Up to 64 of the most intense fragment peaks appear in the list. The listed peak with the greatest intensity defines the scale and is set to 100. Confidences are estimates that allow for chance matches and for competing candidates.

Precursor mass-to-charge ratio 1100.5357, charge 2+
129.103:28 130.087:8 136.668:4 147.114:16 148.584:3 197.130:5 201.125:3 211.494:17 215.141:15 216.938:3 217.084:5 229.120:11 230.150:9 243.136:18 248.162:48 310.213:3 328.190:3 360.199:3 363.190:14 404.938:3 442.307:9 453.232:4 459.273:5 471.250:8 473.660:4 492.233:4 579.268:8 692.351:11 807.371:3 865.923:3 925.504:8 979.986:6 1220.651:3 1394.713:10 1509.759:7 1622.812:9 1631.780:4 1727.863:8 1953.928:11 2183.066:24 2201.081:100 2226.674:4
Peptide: ELIDVLYERFDDLSEDTK (secure)
PTMs: none
Formula: C97H150N22O36
Monoisotopic mass: 2199.0583 Da
Precursor error: -0.7 ppm
Matched intensity: 41%
Bonds covered: 9 of 17
Source protein: Carboxypeptidase 1 (ypwA, P50848)
Taxon: Bacillus subtilis
Precursor neutral mass: 2199.057 Da
Stretches of unproven order: E1-L2, I3-D4, V5-D11
Fragment ions: 129.103 [y1-H2O]; 130.087 [y1-NH3]; 147.114 [y1]; 215.141 [a2]; 230.150 [y2-H2O]; 243.136 [b2]; 248.162 [y2]; 328.190 [int IDV]; 363.190 [y3]; 471.250 [b4]; 492.233 [y4]; 579.268 [y5]; 692.351 [y6]; 807.371 [y7]

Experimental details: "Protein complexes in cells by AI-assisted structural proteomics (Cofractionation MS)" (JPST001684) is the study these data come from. The material is from Bacillus subtilis subsp. subtilis str. 168. Recorded for this sample: strain: 168. Digestion was done with trypsin. MS instrument: Q Exactive.